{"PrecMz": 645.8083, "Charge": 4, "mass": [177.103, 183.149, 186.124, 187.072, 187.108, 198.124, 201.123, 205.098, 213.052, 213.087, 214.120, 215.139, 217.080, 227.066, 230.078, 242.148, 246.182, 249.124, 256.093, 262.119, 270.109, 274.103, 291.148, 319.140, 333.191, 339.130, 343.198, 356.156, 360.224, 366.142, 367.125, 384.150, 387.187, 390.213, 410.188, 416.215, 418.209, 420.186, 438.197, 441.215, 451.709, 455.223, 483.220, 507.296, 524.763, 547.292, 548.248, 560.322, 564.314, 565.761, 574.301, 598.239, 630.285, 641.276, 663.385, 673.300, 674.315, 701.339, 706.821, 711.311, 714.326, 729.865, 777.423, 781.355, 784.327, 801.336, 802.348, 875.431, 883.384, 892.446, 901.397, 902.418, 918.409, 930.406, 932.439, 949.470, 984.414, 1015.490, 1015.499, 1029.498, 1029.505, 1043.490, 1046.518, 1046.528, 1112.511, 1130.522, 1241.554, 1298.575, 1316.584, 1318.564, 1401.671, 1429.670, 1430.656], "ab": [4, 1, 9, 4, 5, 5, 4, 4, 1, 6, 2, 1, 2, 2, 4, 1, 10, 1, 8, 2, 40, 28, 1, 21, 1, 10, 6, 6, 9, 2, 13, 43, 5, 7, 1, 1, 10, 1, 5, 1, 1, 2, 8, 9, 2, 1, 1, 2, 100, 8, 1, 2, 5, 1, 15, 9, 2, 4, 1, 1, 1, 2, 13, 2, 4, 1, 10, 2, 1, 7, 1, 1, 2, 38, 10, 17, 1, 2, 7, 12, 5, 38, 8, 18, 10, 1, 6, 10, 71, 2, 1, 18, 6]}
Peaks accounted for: [(246.182, "y(2)+"), (360.224, "y(3)+"), (507.296, "y(4)+"), (564.314, "y(5)+"), (663.385, "y(6)+"), (777.423, "y(7)+"), (892.446, "y(8)+"), (949.470, "y(9)+"), (1046.528, "y(10)+"), (641.276, "b(5)+"), (711.311, "b(12)++"), (902.418, "b(16)++"), (343.198, "y(3)-NH3+"), (547.292, "y(5)-NH3+"), (875.431, "y(8)-NH3+"), (932.439, "y(9)-NH3+"), (1029.498, "y(10)-NH3+"), (1130.522, "b(9)-H2O+"), (565.761, "b(9)-H2O++"), (256.093, "int. SEG-H2O"), (270.109, "int. PGD"), (274.103, "int. SEG"), (319.140, "int. GFN"), (384.150, "int. PGDN"), (387.187, "int. LSEG"), (418.209, "int. NVGF"), (483.220, "int. PGDNV")]
First choice: [+57.0215]-SVEMHHEQLSEGLPGDNVGFNVK
P(correct): 0.30
Runners-up: SVEMH[+57.0215]HEQLSEGLPGDNVGFNVK (prob. 0.25); SVEMHH[+57.0215]EQLSEGLPGDNVGFNVK (prob. 0.05); SVE[+57.0215]MHHEQLSEGLPGDNVGFNVK (prob. 0.05); another sequence or form (prob. 0.35)
Localization is not certain.

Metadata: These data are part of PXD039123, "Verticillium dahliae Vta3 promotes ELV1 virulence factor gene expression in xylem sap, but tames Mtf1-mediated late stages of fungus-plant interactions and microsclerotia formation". Sample origin: Verticillium dahliae JR2. Sample details: strain: JR2; material: mycelium; medium: potato dextrose medium; time: 5 days growth; extract: GFP-Trap pull-down eluate. Digestion: trypsin. The mass spectrometer used for acquisition was Q Exactive HF. Fragments with a clear isotope pattern were recalculated as singly charged ions.